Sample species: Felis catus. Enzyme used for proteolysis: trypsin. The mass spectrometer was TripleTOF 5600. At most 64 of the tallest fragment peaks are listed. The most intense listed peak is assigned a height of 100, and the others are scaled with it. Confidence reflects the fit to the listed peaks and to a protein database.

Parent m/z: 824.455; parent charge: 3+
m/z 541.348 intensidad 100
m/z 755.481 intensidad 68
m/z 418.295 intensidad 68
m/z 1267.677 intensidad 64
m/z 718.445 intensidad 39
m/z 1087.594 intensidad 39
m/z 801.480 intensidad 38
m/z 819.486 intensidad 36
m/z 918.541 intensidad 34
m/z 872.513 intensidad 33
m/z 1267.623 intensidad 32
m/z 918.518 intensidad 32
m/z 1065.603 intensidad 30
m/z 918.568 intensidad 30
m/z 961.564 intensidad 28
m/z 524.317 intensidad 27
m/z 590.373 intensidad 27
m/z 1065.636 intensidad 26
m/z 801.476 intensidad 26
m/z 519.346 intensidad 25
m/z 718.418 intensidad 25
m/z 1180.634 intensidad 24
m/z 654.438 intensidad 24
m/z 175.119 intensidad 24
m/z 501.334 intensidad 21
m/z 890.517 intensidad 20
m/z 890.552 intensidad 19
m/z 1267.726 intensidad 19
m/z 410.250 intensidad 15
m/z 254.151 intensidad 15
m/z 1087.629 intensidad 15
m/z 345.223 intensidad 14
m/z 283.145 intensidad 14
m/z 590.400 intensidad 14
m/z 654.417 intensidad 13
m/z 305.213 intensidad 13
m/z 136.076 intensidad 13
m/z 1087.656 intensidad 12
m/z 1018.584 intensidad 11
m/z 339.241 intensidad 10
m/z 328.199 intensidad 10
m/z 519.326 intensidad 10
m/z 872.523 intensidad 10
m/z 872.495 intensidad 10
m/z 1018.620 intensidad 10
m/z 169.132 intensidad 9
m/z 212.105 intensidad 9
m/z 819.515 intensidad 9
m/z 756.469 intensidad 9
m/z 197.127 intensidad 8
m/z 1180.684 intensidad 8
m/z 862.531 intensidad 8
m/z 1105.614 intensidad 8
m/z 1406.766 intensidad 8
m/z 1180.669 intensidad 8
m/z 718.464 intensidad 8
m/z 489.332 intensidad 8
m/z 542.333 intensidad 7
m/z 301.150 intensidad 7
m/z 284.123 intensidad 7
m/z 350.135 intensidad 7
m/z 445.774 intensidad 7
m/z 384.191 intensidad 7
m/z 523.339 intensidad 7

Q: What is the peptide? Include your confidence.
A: [iTRAQ8plex]-LTAQTAAGSVSDFYTLPVGIR (99%)

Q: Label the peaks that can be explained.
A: y1+ = 175.12, y3+ = 345.22, y5+ = 541.35, y6+ = 654.44, y7+ = 755.48, y8+ = 918.54, y9+ = 1065.60, y10+ = 1180.63, y11+ = 1267.68, b1+ = 418.30, b2+ = 519.35, b3+ = 590.37, b4+ = 718.45, b5+ = 819.49, b6+ = 890.52, b7+ = 961.56, b8+ = 1018.58, b9+ = 1105.61, b12+ = 1406.77, y3-NH3+ = 328.20, y5-NH3+ = 524.32, b2-H2O+ = 501.33, b5-H2O+ = 801.48, b6-H2O+ = 872.51, b9-H2O+ = 1087.59, a6+ = 862.53, internal PV-CO = 169.13, internal PV = 197.13, internal PVG = 254.15, internal TAQ = 301.15, internal SDF = 350.14, imm. Y = 136.08, cleaved tag = 305.21

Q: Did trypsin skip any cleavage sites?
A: No.